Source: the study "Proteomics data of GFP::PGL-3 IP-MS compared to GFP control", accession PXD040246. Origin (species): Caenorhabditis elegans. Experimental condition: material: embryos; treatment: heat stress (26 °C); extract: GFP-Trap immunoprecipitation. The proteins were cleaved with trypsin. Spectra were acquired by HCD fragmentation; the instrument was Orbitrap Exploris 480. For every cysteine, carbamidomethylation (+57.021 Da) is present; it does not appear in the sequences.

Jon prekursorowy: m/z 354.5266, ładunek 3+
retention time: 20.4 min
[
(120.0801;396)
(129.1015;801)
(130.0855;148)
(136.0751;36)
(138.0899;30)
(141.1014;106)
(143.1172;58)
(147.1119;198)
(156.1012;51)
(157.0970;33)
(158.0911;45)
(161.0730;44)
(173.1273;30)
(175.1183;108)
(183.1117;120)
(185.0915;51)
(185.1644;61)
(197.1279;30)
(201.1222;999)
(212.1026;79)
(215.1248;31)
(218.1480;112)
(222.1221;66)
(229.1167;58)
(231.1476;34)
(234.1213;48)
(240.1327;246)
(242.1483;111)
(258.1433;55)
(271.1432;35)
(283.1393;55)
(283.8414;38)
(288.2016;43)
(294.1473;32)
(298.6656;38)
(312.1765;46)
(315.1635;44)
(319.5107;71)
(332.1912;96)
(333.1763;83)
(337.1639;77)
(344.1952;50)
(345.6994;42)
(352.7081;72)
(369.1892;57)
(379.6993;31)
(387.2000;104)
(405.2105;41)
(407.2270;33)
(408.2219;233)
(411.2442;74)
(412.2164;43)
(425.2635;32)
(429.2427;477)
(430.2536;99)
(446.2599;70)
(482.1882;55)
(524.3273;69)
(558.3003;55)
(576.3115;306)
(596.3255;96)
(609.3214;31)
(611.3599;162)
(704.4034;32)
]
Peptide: DLEKFPNAK - very high
Formula: C48H76N12O15
Backbone bonds with an ion: 7 of 8
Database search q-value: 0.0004
Protein match: ATPase family AAA domain-containing protein 3 (atad-3, Q20748)
Location: 61-69
Protein's organism: Caenorhabditis elegans
Stretches of unproven order: D1-L2
Ion assignments:
201.1222: a2
129.1015: y1-18
429.2427: y4
120.0801: immonium F
576.3115: y5
240.1327: internal EK-18
408.2219: y7-18(2+)
147.1119: y1
130.0855: y1-17
218.1480: y2
387.2000: internal EKF-18
332.1912: y3
212.1026: internal PN
352.7081: y6(2+)
229.1167: b2
283.1393: internal PNA
258.1433: internal EK
344.1952: y6-17(2+)
315.1635: y3-17
412.2164: y4-17
405.2105: internal EKF
704.4034: y6
215.1248: y4(2+)